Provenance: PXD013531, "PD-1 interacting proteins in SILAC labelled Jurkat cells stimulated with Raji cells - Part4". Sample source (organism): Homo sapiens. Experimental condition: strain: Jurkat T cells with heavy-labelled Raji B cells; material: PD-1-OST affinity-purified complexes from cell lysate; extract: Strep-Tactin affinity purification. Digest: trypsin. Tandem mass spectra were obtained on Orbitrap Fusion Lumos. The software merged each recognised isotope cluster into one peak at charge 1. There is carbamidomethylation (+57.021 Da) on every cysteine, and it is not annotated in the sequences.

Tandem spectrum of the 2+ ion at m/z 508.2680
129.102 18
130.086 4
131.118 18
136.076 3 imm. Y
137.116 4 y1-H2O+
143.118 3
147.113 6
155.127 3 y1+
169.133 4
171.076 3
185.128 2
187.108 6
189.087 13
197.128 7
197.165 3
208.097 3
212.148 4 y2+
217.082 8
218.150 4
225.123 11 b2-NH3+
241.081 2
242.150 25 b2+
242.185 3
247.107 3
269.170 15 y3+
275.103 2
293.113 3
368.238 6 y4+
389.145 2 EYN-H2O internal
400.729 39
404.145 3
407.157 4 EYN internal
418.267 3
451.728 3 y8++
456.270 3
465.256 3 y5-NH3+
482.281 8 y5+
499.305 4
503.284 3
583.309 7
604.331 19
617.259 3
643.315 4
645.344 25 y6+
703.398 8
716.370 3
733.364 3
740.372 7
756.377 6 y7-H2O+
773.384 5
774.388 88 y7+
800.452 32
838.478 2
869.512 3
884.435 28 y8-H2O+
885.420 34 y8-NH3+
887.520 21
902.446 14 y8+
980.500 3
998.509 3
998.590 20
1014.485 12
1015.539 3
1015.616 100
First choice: LQEYNVGGK[Label:13C(6)15N(2)] [0.99]
PTMs: a heavy SILAC label on K9; Elemental formula: C38[13C]6H70N10[15N]2O15; Calculated mass: 1014.5226 Da; Intensity explained: 40%; Backbone bonds with an ion: 8 of 8; From protein: Large proline-rich protein BAG6 (BAG6, P46379); Taxon: Homo sapiens; Precursor neutral mass: 1014.521 Da